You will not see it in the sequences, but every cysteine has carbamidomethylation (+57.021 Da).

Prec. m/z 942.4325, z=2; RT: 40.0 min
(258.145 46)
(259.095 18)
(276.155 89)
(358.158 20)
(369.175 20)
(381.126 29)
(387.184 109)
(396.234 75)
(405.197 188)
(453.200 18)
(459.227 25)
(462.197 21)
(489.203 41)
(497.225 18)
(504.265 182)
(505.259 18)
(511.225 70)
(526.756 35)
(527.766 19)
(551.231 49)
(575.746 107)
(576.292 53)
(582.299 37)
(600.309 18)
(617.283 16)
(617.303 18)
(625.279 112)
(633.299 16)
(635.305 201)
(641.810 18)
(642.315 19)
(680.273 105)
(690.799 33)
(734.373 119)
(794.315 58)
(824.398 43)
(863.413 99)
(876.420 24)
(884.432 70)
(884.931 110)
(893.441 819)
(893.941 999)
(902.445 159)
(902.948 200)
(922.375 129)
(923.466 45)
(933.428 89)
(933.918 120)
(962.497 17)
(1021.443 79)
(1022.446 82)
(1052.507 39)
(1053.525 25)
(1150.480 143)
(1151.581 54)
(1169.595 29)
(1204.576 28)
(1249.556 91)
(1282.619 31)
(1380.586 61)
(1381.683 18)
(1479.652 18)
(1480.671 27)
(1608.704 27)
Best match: RGS(ph)IGENQVEVMVEEK (0.99)
Mods: phosphorylation on S3 | Precursor mass error: +0.5 ppm | Bond coverage: 11 of 15 | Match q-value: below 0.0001 | Source protein: Caldesmon (CALD1, Q05682) | Neutral mass: 1882.850 Da | Order not fixed by the main ion series: R1-S3, I4-G5, E15-K16
Peak annotations: p-H3PO4(2+) M+1 893.941; p-H3PO4(2+) 893.441; y5 635.305; y3 405.197; y4 504.265; b10 1150.480; b8 922.375; p-NH3(2+) 933.918; y6 734.373; b11(2+) 625.279; y3-H2O 387.184; b10(2+) 575.746; b6 680.273; y7 863.413; b11 1249.556; y2 276.155; p-H2O(2+) 933.428; b9 M+1 1022.446; b9 1021.443; b4-H3PO4 396.234; b9(2+) 511.225; b12 1380.586; b7 794.315; b11-H3PO4 1151.581; b11-H3PO4(2+) 576.292; b5 551.231; y2-H2O 258.145; b9-H3PO4 923.466; b8-H3PO4 824.398; internal MVEE 489.203; b10-H3PO4 1052.507; b6-H3PO4 582.299; b10-H3PO4(2+) 526.756; b12(2+) 690.799; b12-H3PO4 1282.619; b3 381.126; y10 1204.576; b14 1608.704; internal VEVM 459.227; internal VEE 358.158; b12-H3PO4(2+) M+1 642.315; b13 1479.652; b13-H3PO4 1381.683; b12-H3PO4(2+) 641.810

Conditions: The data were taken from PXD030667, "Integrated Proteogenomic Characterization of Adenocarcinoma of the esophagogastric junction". The origin of the sample is Homo sapiens. The proteins underwent trypsin digestion. Instrument: autoflex.